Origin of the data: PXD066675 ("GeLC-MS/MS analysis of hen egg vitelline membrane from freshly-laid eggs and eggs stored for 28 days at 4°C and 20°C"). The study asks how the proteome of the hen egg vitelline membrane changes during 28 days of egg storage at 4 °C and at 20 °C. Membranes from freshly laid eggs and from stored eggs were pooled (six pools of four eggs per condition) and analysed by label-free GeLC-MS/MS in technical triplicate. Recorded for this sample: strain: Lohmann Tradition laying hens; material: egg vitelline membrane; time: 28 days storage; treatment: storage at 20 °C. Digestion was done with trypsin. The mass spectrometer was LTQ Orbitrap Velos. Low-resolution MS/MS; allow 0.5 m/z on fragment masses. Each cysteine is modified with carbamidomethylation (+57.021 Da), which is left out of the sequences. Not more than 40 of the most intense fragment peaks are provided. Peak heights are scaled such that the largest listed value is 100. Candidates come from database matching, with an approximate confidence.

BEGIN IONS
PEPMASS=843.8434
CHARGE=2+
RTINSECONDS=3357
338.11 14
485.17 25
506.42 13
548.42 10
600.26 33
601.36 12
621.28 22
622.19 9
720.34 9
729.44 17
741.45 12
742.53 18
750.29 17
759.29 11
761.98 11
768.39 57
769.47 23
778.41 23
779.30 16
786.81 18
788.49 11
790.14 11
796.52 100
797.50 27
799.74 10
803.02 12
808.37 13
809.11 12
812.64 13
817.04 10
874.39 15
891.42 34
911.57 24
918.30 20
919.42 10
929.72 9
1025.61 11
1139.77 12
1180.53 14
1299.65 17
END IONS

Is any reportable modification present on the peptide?
Nope.

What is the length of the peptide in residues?
The peptide is 14 residues long.

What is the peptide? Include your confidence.
1. NDGTCNNDPVDFYR, 99%

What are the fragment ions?
y2 338.11, y3 485.17, b5 548.42, y4 600.26, y4 M+1 601.36, y12^2+ 729.44, b7-17 759.29, y6 796.52, y6 M+1 797.50, b8-17 874.39, b8 891.42, y7 911.57, y8 1025.61, y9 1139.77, y10 1299.65

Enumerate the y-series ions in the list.
y2, y3, y4, y6, y7, y8, y9, y10 and y12.

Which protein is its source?
Slit homolog 2 protein (SLIT2, A0A8V0Y6V4), residues 924 to 937; the same sequence is also encoded elsewhere (other genes: 3).